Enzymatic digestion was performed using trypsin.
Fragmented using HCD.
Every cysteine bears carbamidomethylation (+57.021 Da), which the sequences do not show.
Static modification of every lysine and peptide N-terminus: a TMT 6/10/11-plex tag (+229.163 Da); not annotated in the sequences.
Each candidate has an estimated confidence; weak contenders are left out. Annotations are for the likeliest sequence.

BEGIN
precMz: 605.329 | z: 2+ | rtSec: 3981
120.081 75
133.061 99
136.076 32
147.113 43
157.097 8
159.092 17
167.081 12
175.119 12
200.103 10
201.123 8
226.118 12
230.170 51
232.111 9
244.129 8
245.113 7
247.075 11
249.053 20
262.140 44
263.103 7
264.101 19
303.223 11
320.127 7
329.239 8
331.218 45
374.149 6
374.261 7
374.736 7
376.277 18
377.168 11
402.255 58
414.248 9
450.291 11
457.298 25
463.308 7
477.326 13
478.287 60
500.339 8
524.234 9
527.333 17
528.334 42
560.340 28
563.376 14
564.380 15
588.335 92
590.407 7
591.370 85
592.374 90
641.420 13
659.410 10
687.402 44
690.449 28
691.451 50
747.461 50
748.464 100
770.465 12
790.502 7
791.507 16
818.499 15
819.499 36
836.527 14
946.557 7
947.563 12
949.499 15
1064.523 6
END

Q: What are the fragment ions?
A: 120.08 immonium F | 133.06 y1 | 230.17 whole tag | 247.08 y2-NH3 | 264.10 y2 | 303.22 a1 | 331.22 b1 | 374.15 y3-H2O | 450.29 a2 | 478.29 b2 | 563.38 a3 | 591.37 b3 | 747.46 b5 | 790.50 a6 | 818.50 b6 | 946.56 b7

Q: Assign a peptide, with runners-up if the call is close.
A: TFIVGAQMN (prob. 0.99)

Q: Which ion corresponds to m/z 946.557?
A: For m/z 946.557, the assignment is b7: the first 7 residues (TFIVGAQ), charge 1+.

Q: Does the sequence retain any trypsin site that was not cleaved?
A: None.

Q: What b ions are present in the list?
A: b1, b2, b3, b5, b6 and b7.

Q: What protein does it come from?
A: Large proline-rich protein BAG6 (BAG6, P46379), residues 30 to 38.